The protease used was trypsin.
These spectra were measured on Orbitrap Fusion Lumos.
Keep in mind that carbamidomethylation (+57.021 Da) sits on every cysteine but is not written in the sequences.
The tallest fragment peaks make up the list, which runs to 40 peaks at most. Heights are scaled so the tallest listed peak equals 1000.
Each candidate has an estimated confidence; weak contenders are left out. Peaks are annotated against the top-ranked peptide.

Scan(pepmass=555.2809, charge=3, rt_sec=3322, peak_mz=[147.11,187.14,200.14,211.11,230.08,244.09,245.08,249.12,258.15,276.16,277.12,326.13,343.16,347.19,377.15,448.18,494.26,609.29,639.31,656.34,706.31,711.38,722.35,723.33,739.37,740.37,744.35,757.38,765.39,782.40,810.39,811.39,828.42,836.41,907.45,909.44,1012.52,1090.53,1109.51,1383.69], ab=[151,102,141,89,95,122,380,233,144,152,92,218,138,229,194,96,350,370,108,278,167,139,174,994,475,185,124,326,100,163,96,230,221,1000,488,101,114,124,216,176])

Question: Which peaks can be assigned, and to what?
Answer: 147.11: y1; 200.14: b2; 230.08: int DN; 258.15: y2-H2O; 276.16: y2; 343.16: int LDN; 347.19: y3; 377.15: int NDF; 448.18: int NDFA; 494.26: y4; 609.29: y5; 639.31: b6-NH3; 656.34: b6; 706.31: y6-NH3; 723.33: y6; 739.37: b7-H2O; 757.38: b7; 811.39: b8-NH3; 828.42: b8; 836.41: y7; 907.45: y8

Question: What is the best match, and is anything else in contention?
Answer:
1. AKLDNNTALNDFAEK (0.99)